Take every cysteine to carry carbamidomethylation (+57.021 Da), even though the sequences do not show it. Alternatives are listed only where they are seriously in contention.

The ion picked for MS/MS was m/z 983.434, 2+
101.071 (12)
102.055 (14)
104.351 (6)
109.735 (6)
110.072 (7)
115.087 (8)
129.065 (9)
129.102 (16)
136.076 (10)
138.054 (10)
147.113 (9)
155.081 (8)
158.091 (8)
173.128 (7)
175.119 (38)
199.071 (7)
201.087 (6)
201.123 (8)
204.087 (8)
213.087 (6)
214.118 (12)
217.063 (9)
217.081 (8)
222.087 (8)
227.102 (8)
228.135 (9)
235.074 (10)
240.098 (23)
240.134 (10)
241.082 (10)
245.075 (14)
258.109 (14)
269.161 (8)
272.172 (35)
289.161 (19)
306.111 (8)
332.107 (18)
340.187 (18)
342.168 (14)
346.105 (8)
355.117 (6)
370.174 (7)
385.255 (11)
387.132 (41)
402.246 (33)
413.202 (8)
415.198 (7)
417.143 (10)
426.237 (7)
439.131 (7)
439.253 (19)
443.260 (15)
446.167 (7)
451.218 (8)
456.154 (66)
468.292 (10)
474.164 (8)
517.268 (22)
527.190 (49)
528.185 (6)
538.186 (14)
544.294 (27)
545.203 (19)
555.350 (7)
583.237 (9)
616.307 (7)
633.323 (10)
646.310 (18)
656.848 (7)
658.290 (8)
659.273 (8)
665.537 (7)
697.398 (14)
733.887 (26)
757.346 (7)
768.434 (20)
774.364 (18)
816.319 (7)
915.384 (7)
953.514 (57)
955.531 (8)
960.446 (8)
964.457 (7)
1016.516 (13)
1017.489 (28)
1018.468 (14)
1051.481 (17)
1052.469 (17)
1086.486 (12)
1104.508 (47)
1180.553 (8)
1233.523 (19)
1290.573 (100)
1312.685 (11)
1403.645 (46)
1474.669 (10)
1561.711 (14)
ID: EQM(ox)SALGESGWQEDINR
Conf.: 0.99
Alternative assignments: -
PTMs: oxidation on M3
Theoretical neutral mass: 1964.8534 Da
Share of listed intensity explained: 40%
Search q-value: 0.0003
Protein: Midasin (MDN1, Q9NU22)
Protein positions: 2831-2847
Protein's organism: Homo sapiens
Residues whose order the peaks leave open: E1-Q2, G7-E8
Fragment annotation: 1290.573 is y11; 1104.508 is y9; 1403.645 is y12; 387.132 is b3-H2O; 175.119 is y1; 402.246 is y3; 1017.489 is y8; 240.098 is b2-H2O; 517.268 is y4; 289.161 is y2; 545.203 is b5-H2O; 646.310 is y5; 774.364 is y6; 102.055 is a1; 258.109 is b2; 1561.711 is y14; 1086.486 is y9-H2O; 101.071 is imm. Q; 241.082 is b2-NH3; 1474.669 is y13; 960.446 is y7; 659.273 is b6-NH3; 158.091 is y1-NH3; 306.111 is M(ox)SA internal; 658.290 is b6-H2O; 474.164 is b4-H2O; 757.346 is y6-NH3

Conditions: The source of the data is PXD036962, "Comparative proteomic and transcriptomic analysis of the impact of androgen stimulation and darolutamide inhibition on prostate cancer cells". This one is from Homo sapiens. Enzymatic digestion was performed using trypsin. The peptide ions were fragmented by HCD; the mass spectrometer was Q Exactive Plus.